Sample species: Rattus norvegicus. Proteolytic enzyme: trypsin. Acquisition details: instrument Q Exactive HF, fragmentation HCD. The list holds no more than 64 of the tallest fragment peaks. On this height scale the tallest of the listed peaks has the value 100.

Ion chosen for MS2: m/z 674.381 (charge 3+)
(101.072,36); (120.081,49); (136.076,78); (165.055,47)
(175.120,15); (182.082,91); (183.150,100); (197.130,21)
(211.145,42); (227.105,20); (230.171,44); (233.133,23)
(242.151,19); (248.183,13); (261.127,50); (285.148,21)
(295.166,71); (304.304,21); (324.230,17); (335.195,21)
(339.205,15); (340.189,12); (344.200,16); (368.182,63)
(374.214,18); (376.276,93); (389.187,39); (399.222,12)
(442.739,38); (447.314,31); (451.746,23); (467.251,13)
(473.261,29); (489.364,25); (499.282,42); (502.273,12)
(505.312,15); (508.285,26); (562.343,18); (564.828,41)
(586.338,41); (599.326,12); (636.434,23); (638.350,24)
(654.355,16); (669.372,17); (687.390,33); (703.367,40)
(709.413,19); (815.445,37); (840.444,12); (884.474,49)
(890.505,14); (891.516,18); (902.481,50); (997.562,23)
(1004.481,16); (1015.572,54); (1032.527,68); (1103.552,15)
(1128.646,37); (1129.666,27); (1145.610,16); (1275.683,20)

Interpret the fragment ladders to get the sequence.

Precursor m/z 674.381 at 3+ works out to 2020.121 Da neutral mass.

y ladder, read from the C-terminal end, beginning with water plus a proton (19.018):
y1 182.082: +163.064 = Y
y2 295.166: +113.084 = L/I
y4 505.312: +210.146 = possibly L/I + P (order not shown)
Remaining mass between the last y ion and MH+: 1515.82 = a gap (residues unknown)

b ladder as read from the N-terminus, with a proton (1.007) as the base:
b2 473.261: +472.254 = possibly D + Q, or E + N, or G + W, after taking off the terminal +229.16 (order not shown)
b3 586.338: +113.077 = L/I
b4 687.390: +101.052 = T
b5 815.445: +128.055 = Q
b6 902.481: +87.036 = S
b7 1015.572: +113.091 = L/I
b8 1128.646: +113.074 = L/I
b9 1275.683: +147.037 = M(+15.99)

Between the cleavages of b 1275.683 and y 505.312, by the precursor mass: 241.14 = possibly L/I + Q (order not shown)

Putting the steps together: [gap 472.254]LTQSLLM[Oxidation][gap 241.14][gap 210.146]LY. This is not a full sequence. Leu and Ile weigh the same, so both are written L.

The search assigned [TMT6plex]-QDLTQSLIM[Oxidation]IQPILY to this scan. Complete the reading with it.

- [TMT6plex]-QD: calculated 472.248, observed 472.254
- IQ: calculated 241.143, observed 241.14
- PI: calculated 210.137, observed 210.146
The peptide's calculated mass is 2020.112 Da.

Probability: 0.99
Annotated peaks:
182.082 → y1+
295.166 → y2+
505.312 → y4+
473.261 → b2+
586.338 → b3+
687.390 → b4+
815.445 → b5+
902.481 → b6+
1015.572 → b7+
1128.646 → b8+
1275.683 → b9+
669.372 → b4-H2O+
884.474 → b6-H2O+
997.562 → b7-H2O+
324.230 → internal PIL
339.205 → internal IQP
374.214 → internal LIM[Oxidation]
389.187 → internal M[Oxidation]IQ
502.273 → internal IM[Oxidation]IQ
101.072 → immonium Q
136.076 → immonium Y
230.171 → whole tag